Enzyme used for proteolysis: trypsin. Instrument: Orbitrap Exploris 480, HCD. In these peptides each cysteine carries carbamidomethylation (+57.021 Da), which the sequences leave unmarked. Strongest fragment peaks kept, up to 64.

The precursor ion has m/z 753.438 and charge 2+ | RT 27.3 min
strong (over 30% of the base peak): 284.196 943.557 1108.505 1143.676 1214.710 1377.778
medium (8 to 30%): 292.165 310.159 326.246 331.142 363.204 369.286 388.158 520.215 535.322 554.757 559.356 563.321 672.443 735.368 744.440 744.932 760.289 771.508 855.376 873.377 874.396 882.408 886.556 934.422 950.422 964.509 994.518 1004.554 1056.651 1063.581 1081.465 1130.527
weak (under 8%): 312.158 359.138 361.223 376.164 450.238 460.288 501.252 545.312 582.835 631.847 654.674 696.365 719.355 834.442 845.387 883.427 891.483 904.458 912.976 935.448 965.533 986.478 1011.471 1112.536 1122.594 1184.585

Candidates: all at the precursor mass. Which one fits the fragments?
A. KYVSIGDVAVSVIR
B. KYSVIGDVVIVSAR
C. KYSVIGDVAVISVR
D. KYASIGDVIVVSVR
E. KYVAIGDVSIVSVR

It is D, KYASIGDVIVVSVR.

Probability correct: 99%
Ions assigned: b(2) 292.165; y(3) 361.223; b(3) 363.204; b(4) 450.238; y(4) 460.288; a(5) 535.322; b(5)-H2O 545.312; y(5) 559.356; b(5) 563.321; y(6) 672.443; b(7) 735.368; prec-H2O²⁺ 744.440; prec-NH3²⁺ 744.932; y(7) 771.508; b(8) 834.442; y(9) 943.557; y(10) 1056.651; y(11) 1143.676; y(12) 1214.710; y(13) 1377.778